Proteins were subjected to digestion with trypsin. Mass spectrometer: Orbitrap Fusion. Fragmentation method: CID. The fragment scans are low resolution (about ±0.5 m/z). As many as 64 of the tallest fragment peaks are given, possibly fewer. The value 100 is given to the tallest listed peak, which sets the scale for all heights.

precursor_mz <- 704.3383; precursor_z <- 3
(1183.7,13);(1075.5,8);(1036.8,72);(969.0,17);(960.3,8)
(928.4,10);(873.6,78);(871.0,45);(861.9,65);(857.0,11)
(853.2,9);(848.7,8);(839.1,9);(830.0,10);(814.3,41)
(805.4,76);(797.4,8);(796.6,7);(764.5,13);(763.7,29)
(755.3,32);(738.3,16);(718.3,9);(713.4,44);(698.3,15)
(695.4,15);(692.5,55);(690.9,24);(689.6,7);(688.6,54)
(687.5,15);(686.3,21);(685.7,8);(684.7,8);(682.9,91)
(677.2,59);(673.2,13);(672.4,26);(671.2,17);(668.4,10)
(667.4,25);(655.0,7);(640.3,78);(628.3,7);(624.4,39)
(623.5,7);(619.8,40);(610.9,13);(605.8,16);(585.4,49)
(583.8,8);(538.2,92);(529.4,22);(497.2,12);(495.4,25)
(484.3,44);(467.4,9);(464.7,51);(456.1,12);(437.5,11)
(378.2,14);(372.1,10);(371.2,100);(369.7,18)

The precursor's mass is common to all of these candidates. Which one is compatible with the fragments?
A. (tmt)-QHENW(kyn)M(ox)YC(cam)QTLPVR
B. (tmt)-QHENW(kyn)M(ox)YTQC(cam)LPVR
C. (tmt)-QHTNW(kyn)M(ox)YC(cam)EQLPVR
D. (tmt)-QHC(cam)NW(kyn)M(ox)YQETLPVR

A, which is (tmt)-QHENW(kyn)M(ox)YC(cam)QTLPVR. b and y ions matched in the spectrum: 22 for A, 19 for B, 8 for C and 9 for D.

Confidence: probable, 90%
Peak identities:
371.2 → y3+
484.3 → y4+
585.4 → y5+
713.4 → y6+
873.6 → y7+
437.5 → y7++
1183.7 → y9+
495.4 → b2+
624.4 → b3+
738.3 → b4+
369.7 → b4++
928.4 → b5+
1075.5 → b6+
538.2 → b6++
619.8 → b7++
814.3 → b10++
871.0 → b11++
969.0 → b13++
610.9 → b7-H2O++
690.9 → b8-H2O++
805.4 → b10-H2O++
861.9 → b11-H2O++
467.4 → a2+ or y4-NH3+
372.1 → y3+ isotope